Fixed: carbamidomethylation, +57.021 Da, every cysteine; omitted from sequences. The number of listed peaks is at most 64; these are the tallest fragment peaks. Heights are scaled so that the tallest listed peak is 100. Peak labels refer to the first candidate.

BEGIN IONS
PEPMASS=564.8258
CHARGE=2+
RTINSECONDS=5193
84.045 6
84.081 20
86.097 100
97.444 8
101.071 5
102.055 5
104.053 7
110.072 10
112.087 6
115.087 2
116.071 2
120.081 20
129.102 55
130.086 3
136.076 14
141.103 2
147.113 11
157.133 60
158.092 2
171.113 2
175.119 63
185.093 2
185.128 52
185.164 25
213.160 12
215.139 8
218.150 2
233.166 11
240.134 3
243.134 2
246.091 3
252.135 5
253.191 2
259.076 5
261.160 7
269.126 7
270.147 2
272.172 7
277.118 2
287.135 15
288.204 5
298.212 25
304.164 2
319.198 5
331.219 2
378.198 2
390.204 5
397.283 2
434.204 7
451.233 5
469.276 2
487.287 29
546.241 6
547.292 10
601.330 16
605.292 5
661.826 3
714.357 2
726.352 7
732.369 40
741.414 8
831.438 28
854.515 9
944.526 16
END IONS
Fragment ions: 147.113 (y1 +K) | 218.150 (y2 +A) | 319.198 (y3 +T) | 487.287 (y5 +PA) | 601.330 (y6 +N) | 732.369 (y7 +M) | 831.438 (y8 +V) | 944.526 (y9 +L) | 185.128 (b2 +AI) | 298.212 (b3 +L) | 397.283 (b4 +V) | 129.102 (y1-H2O) | 130.086 (y1-NH3) | 469.276 (y5-H2O) | 714.357 (y7-H2O) | 157.133 (a2) | 185.164 (internal LV-CO) | 213.160 (internal LV) | 246.091 (internal MN) | 252.135 (internal PAT-H2O) | 270.147 (internal PAT) | 84.081 (imm(K-NH3)) | 86.097 (imm(L/I)) | 104.053 (imm(M))
First choice: AILVMNPATAK (99%)
Mods: none; Formula: C50H89N13O14S; Theoretical neutral mass: 1127.6373 Da; Precursor mass error: -0.2 ppm; Intensity explained: 64%; Cleavages seen: 8 of 10; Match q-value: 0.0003; Organism: Mus musculus; Measured neutral mass: 1127.637 Da

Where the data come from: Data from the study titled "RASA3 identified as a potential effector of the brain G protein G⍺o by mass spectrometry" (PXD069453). The sample was taken from Mus musculus. Cleavage enzyme: trypsin. The peptide ions were fragmented by HCD; the mass spectrometer was Q Exactive Plus.